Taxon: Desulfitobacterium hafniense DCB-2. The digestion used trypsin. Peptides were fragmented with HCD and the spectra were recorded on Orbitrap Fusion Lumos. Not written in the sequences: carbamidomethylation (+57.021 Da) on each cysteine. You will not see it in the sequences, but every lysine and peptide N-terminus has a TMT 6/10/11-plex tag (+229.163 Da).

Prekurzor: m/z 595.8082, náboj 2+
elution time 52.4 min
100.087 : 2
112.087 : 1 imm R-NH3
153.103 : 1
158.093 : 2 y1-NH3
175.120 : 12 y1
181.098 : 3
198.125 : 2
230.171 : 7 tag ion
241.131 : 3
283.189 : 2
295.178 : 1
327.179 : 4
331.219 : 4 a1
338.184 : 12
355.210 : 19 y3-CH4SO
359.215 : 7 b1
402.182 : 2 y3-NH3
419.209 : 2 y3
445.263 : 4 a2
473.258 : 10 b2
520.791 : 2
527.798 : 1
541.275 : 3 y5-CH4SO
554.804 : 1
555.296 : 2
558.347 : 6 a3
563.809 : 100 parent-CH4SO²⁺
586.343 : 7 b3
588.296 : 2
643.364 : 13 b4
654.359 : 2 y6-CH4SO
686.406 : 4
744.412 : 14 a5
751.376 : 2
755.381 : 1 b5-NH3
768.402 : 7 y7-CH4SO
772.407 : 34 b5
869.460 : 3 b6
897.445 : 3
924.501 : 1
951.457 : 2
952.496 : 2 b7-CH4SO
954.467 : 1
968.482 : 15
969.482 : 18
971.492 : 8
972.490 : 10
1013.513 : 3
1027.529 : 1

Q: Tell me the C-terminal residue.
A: Arginine, symbol R.

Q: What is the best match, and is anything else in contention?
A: ENLGEPM[Oxidation]R (0.99)

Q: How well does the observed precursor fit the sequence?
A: The theoretical value, m/z 595.8055, yields a relative error of +4.6 ppm.

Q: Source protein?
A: UDP-N-acetylglucosamine 2-epimerase (non-hydrolyzing) (Dhaf_4822, B8FZ65), residues 215 to 222.

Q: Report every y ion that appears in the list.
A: y1 and y3.